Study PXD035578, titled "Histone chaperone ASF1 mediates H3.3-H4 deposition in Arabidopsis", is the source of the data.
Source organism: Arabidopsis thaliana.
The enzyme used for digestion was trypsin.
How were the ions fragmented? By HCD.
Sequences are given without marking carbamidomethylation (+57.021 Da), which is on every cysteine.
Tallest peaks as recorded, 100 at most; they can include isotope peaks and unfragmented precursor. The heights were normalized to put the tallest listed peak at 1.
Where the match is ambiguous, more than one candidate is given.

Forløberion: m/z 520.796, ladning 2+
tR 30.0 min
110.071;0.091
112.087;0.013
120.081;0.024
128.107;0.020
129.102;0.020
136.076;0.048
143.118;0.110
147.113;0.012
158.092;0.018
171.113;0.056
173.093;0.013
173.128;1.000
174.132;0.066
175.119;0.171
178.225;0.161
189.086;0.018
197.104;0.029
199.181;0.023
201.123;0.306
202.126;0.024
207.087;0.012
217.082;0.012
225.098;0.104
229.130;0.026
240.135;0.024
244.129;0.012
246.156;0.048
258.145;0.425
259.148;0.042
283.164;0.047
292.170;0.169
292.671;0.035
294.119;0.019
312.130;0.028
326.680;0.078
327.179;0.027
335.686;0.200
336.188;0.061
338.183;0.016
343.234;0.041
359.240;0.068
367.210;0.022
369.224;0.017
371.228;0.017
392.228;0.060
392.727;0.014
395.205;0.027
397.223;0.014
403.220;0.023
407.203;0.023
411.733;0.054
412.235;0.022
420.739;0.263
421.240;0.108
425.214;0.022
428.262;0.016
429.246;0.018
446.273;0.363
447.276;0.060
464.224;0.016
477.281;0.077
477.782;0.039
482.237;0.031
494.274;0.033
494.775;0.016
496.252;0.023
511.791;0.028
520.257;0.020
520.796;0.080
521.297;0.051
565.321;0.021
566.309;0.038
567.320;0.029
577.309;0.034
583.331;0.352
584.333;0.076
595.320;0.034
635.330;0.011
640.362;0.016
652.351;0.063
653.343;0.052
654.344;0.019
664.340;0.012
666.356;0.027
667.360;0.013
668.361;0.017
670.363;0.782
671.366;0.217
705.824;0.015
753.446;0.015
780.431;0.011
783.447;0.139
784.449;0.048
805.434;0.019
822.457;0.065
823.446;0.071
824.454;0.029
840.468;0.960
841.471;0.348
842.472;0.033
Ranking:
#1 SLGLSHSLAR (confidence 99%)
Calculated mass: 1039.5774 Da
Bonds covered: 9 of 9
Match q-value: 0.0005
Termini: one end was not made by the enzyme
Ions assigned:
m/z 110.07: imm. H
m/z 112.09: imm. R-NH3
m/z 143.12: internal LG-CO
m/z 158.09: y1-NH3
m/z 171.11: internal LG
m/z 173.13: a2
m/z 174.13: a2 M+1
m/z 175.12: y1
m/z 197.10: internal SH-CO
m/z 201.12: b2
m/z 202.13: b2 M+1
m/z 207.09: internal SH-H2O
m/z 225.10: internal SH
m/z 229.13: y2-NH3
m/z 240.14: b3-H2O
m/z 246.16: y2
m/z 258.15: b3
m/z 259.15: b3 M+1
m/z 283.16: y5-H2O++
m/z 292.17: y5++
m/z 292.67: y5++ M+1
m/z 294.12: internal SHS-H2O
m/z 312.13: internal SHS
m/z 326.68: y6-H2O++
m/z 327.18: y6-H2O++ M+1
m/z 335.69: y6++
m/z 336.19: y6++ M+1
m/z 338.18: internal LSH
m/z 343.23: a4
m/z 359.24: y3
m/z 371.23: b4
m/z 392.23: y7++
m/z 392.73: y7++ M+1
m/z 395.21: internal GLSH
m/z 411.73: y8-H2O++
m/z 412.24: y8-H2O++ M+1
m/z 420.74: y8++
m/z 421.24: y8++ M+1
m/z 425.21: internal LSHS
m/z 428.26: y4-H2O
m/z 429.25: y4-NH3
m/z 446.27: y4
m/z 447.28: y4 M+1
m/z 477.28: y9++
m/z 477.78: y9++ M+1
m/z 511.79: parent-H2O++
m/z 520.80: parent++
m/z 521.30: parent++ M+1
m/z 565.32: y5-H2O
m/z 566.31: y5-NH3
m/z 577.31: b6-H2O
m/z 583.33: y5
m/z 584.33: y5 M+1
m/z 595.32: b6
m/z 652.35: y6-H2O
m/z 653.34: y6-NH3
m/z 654.34: y6-NH3 M+1
m/z 664.34: b7-H2O
m/z 670.36: y6
m/z 671.37: y6 M+1
m/z 783.45: y7
m/z 784.45: y7 M+1
m/z 822.46: y8-H2O
m/z 823.45: y8-NH3
m/z 824.45: y8-NH3 M+1
m/z 840.47: y8
m/z 841.47: y8 M+1
m/z 842.47: y8 M+2